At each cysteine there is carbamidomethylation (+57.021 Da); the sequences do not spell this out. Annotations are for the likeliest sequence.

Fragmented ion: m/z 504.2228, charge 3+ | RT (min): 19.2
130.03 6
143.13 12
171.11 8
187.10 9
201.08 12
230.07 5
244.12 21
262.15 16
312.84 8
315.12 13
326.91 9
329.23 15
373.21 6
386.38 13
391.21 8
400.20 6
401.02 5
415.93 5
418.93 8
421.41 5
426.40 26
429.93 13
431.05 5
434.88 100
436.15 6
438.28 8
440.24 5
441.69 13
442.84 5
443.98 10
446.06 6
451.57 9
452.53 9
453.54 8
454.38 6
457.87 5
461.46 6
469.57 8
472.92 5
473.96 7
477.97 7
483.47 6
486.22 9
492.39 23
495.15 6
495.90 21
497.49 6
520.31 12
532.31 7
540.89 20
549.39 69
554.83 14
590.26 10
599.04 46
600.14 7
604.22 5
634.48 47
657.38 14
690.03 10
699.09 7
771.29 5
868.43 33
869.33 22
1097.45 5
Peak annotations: no ion series assigned
Sequence: unknown

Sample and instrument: The digestion used trypsin. Instrument: Orbitrap Fusion; fragmentation: HCD. MS2 resolution: low (0.5 m/z tolerance).